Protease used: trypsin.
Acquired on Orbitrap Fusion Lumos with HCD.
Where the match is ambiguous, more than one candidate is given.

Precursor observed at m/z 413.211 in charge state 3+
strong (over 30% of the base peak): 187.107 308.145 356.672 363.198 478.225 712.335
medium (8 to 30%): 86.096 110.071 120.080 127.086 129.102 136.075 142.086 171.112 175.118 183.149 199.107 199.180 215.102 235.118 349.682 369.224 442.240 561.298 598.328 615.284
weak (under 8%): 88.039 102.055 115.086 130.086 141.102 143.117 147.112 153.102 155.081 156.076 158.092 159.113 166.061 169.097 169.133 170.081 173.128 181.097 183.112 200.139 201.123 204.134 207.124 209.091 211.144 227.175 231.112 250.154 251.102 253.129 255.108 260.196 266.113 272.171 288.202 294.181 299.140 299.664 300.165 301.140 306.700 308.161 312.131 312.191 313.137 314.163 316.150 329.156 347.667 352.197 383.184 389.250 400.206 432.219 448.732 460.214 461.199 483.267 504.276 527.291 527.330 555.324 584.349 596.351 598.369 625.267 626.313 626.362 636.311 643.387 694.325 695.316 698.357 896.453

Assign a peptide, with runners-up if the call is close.
DVTPIPHDSTR
Est. probability: 99%

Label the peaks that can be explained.
Imm-L/I = 86.096, a1 = 88.039, Imm-H = 110.071, y1-NH3 = 158.092, int TP-CO = 171.112, int VT-CO = 173.128, y1 = 175.118, int TP-H2O = 181.097, int VT-H2O = 183.112, int PI-CO = 183.149, a2 = 187.107, int TP = 199.107, int VT = 201.123, int PH-CO = 207.124, int PI = 211.144, b2 = 215.102, int PH = 235.118, int TPI-H2O = 294.181, y5-H2O(2+) = 299.140, y5(2+) = 308.145, y8(3+) = 308.161, int TPI = 312.191, b3 = 316.150, y6-H2O(2+) = 347.667, y6(2+) = 356.672, y3 = 363.198, y4-H2O = 460.214, y4-NH3 = 461.199, y4 = 478.225, y5 = 615.284, y6-H2O = 694.325, y6-NH3 = 695.316, y6 = 712.335